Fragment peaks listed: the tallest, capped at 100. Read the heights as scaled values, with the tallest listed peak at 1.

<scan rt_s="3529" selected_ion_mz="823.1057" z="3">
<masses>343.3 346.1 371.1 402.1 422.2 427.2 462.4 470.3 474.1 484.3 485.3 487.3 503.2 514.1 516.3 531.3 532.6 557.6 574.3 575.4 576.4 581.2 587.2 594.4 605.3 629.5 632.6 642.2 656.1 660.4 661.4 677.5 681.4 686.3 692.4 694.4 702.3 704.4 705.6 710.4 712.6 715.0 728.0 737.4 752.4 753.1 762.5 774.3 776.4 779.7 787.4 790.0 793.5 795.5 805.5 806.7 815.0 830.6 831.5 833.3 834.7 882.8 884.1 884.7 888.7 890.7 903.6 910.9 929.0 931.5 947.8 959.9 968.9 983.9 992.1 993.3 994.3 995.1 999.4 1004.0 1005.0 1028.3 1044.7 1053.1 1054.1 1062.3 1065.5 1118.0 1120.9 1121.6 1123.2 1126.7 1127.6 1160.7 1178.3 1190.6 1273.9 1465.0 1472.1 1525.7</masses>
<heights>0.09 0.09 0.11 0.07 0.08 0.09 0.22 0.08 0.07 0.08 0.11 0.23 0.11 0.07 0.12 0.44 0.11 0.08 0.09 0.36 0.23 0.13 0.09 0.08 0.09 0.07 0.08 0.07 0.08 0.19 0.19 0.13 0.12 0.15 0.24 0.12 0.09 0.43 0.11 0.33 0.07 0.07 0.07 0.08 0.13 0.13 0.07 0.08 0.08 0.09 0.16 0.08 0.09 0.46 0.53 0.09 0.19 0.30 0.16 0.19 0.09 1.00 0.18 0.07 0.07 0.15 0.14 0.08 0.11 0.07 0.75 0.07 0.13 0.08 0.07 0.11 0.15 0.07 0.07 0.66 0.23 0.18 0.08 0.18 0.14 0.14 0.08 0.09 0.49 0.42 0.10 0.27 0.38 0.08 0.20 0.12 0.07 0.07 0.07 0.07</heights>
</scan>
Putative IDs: {"SKFVIEPLEPGFGYTVGN[Deamidated]SLRR": "medium, 80%"}
Marked peaks: 346.1 b3-NH3 | 427.2 y3-NH3 | 462.4 b4 | 531.3 y4 | 575.4 b5 | 629.5 y5-NH3 | 704.4 b6 | 705.6 b6 isotope | 882.8 y16(2+) or b16(2+) | 903.6 y8 | 968.9 b18(2+) | 1004.0 y18(2+) | 1053.1 y19(2+) | 1126.7 y20(2+) | 1190.6 y21(2+)

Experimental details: Biological source: Cutibacterium granulosum DSM 20700. The enzyme used for digestion was trypsin. Instrument = Orbitrap Fusion Lumos; fragmentation = CID. Fragment masses are of low resolution, good to about 0.5 m/z.